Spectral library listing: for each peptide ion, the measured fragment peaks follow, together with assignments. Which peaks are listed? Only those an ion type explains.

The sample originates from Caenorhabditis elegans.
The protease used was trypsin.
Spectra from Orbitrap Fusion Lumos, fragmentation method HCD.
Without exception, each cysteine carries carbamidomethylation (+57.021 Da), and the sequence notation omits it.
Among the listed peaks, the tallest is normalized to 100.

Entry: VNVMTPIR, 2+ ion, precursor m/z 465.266
	175.120 : 60.30 y1
	197.093 : 17.20 b2-NH3
	214.120 : 80.96 b2
	313.188 : 13.53 b3
	368.233 : 12.76 y3-NH3
	385.257 : 20.06 y3
	486.306 : 53.52 y4
	599.334 : 13.43 y5-H2O
	617.348 : 99.07 y5
	716.416 : 100.00 y6
	830.460 : 31.15 y7
Estimated confidence: confident, 99%

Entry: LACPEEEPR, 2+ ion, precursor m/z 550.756
	133.043 : 19.52 C(cam) immonium
	157.134 : 5.98 a2
	175.119 : 2.09 y1
	185.128 : 7.85 b2
	232.076 : 2.24 int(AC)
	272.172 : 17.41 y2
	317.166 : 2.79 a3
	345.160 : 10.97 b3
	378.682 : 12.83 y6 2+
	401.217 : 4.52 y3
	449.690 : 7.61 y7-H2O 2+
	458.696 : 24.43 y7 2+
	485.188 : 2.53 int(PEEE)
	530.260 : 7.56 y4
	659.302 : 9.58 y5
	756.354 : 100.00 y6
	916.385 : 18.66 y7
	987.422 : 7.71 y8
Estimated confidence: confident, 99%

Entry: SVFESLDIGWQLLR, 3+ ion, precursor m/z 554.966
	120.081 : 19.25 F immonium
	159.092 : 28.47 W immonium
	159.114 : 50.26 a2
	175.120 : 25.00 y1
	187.107 : 16.08 b2
	201.124 : 22.82 int(SL)
	277.120 : 36.77 int(FE)
	401.289 : 40.61 y3
	529.350 : 70.14 y4
	715.426 : 34.86 y5
	772.449 : 100.00 y6
	1000.566 : 19.77 y8
Estimated confidence: confident, 99%

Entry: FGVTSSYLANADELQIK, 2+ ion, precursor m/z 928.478
	120.081 : 15.34 F immonium
	129.103 : 24.94 y1-H2O
	201.124 : 19.48 int(VT)
	205.098 : 44.51 b2
	240.136 : 16.27 int(GVT-H2O)
	251.104 : 21.15 int(SY)
	258.146 : 21.47 int(GVT)
	260.200 : 22.52 y2
	304.167 : 15.87 b3
	371.233 : 23.74 y3-NH3
	388.259 : 17.36 y3
	405.215 : 20.03 b4
	501.341 : 28.00 y4
	630.390 : 29.20 y5
	742.344 : 16.44 b7
	745.409 : 26.37 y6
	816.447 : 36.47 y7
	855.427 : 24.15 b8
	930.492 : 68.36 y8
	1001.531 : 100.00 y9
	1114.613 : 52.34 y10
	1277.674 : 28.76 y11
	1364.711 : 40.67 y12
	1451.731 : 25.37 y13
	1552.789 : 18.58 y14
	1553.804 : 22.25 y14 13C
Estimated confidence: confident, 99%